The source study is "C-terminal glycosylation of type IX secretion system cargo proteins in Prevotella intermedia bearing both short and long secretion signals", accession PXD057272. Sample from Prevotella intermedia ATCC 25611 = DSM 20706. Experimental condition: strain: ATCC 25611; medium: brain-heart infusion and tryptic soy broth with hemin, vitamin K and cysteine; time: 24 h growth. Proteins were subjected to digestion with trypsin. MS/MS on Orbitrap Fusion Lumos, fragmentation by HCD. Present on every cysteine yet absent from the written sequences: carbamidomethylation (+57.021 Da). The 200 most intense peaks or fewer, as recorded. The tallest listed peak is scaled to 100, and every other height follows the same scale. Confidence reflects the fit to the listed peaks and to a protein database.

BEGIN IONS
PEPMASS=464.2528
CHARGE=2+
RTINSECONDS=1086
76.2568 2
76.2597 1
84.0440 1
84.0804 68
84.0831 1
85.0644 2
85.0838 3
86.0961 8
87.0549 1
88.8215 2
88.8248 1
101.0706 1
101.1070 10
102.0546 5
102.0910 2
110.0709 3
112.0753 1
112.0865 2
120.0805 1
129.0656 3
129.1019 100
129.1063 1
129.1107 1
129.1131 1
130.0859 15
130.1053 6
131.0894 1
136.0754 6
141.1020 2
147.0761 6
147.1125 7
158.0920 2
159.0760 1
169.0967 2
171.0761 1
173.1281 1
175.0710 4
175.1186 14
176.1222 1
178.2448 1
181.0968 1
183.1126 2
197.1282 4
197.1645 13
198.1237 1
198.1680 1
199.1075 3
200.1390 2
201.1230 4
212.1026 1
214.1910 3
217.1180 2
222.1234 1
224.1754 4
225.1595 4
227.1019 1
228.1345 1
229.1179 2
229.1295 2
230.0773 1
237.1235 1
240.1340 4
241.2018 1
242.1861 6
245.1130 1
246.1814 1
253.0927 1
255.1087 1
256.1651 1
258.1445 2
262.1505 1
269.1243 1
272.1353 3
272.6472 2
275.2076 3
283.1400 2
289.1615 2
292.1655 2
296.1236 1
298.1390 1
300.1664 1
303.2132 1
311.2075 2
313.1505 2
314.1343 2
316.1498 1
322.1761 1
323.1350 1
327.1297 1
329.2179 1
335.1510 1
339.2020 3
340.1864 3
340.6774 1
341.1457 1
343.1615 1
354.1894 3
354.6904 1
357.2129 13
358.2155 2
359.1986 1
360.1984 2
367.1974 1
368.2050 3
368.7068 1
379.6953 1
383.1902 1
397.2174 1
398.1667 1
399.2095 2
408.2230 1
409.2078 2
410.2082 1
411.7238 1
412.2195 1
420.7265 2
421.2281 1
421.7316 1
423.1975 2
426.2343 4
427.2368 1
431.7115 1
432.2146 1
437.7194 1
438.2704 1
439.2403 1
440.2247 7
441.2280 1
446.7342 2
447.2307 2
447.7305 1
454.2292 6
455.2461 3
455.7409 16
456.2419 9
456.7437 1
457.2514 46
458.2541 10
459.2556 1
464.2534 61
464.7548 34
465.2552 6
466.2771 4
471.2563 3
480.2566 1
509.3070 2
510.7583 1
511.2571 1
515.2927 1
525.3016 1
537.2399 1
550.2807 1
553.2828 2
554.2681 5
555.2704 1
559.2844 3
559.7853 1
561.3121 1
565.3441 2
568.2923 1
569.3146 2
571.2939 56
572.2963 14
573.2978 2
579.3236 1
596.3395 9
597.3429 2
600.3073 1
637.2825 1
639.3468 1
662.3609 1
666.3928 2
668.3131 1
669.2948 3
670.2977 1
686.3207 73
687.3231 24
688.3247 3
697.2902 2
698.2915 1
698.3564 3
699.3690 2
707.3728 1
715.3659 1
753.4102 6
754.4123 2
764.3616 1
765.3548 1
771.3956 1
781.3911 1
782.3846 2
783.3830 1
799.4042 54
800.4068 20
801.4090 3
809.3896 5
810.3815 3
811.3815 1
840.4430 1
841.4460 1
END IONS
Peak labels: 175.1186: y1+ | 289.1615: y2+ | 360.1984: y3+ | 457.2514: y4+ | 229.1295: y4++ | 571.2939: y5+ | 686.3207: y6+ | 799.4042: y7+ | 242.1861: b2+ | 357.2129: b3+ | 471.2563: b4+ | 639.3468: b6+ | 158.0920: y1-NH3+ | 272.1353: y2-NH3+ | 439.2403: y4-H2O+ | 440.2247: y4-NH3+ | 554.2681: y5-NH3+ | 668.3131: y6-H2O+ | 669.2948: y6-NH3+ | 335.1510: y6-NH3++ | 781.3911: y7-H2O+ | 782.3846: y7-NH3+ | 224.1754: b2-H2O+ | 225.1595: b2-NH3+ | 339.2020: b3-H2O+ | 340.1864: b3-NH3+ | 454.2292: b4-NH3+ | 101.1070: a1+ | 214.1910: a2+ | 329.2179: a3+ | 455.2461: prec-H2O++ | 455.7409: prec-NH3++ | 464.2534: prec++ | 141.1020: PA-CO internal | 169.0967: PA internal | 201.1230: LD-CO internal | 212.1026: NP internal | 229.1179: LD internal | 230.0773: DN internal | 283.1400: NPA internal | 327.1297: DNP internal | 343.1615: LDN internal | 398.1667: DNPA internal | 84.0804: imm(K-NH3) | 86.0961: imm(L/I) | 87.0549: imm(N) | 112.0865: imm(R-NH3) | 129.1131: imm(R) | 85.0838: imm(K-NH3) 13C | 176.1222: y1+ 13C | 358.2155: b3+ 13C | 441.2280: y4-NH3+ 13C | 456.2419: prec-NH3++ 13C | 456.7437: prec-NH3++ 13C2 | 458.2541: y4+ 13C | 459.2556: y4+ 13C2 | 464.7548: prec++ 13C | 465.2552: prec++ 13C2 | 555.2704: y5-NH3+ 13C | 572.2963: y5+ 13C | 573.2978: y5+ 13C2 | 670.2977: y6-NH3+ 13C | 687.3231: y6+ 13C | 688.3247: y6+ 13C2 | 783.3830: y7-NH3+ 13C | 800.4068: y7+ 13C | 801.4090: y7+ 13C2
Proposed sequence: KLDNPANR
ID confidence: secure
PTMs: none
Monoisotopic mass: 926.4934 Da
Error: -2.5 ppm
Explained intensity: 64%
Bond coverage: 7 of 7
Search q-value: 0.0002
Precursor neutral mass: 926.491 Da